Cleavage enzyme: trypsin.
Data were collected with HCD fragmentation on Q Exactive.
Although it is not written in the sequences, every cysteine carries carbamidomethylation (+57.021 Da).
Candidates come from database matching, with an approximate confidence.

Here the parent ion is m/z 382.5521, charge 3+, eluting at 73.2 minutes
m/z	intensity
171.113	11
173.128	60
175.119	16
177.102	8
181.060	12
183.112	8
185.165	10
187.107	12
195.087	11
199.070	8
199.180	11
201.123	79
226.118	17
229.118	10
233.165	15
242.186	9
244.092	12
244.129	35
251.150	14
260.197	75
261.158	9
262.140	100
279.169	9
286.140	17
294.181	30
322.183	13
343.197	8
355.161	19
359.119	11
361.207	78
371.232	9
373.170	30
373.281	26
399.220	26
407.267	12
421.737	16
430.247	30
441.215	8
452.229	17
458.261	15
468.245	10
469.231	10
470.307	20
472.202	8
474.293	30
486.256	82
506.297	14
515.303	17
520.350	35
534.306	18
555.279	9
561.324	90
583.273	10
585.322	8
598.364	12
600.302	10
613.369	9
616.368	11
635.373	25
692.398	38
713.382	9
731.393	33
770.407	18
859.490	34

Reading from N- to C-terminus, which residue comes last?
Lysine (K).

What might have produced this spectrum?
DKELVSLVDK [confident, 99%]

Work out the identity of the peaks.
m/z 262.140: y2
m/z 361.207: y3
m/z 474.293: y4
m/z 561.324: y5
m/z 244.129: b2
m/z 373.170: b3
m/z 486.256: b4
m/z 585.322: b5
m/z 343.197: y3-18
m/z 322.183: y6-17^2
m/z 226.118: b2-18
m/z 355.161: b3-18
m/z 468.245: b4-18
m/z 469.231: b4-17
m/z 458.261: a4
m/z 371.232: internal-KEL
Probably mixed in: LGIKDENLIK (3+), giving b2 171.113, y2 260.197, y3 373.281, y5 616.368, y6 731.393, b7 770.407, y7 859.490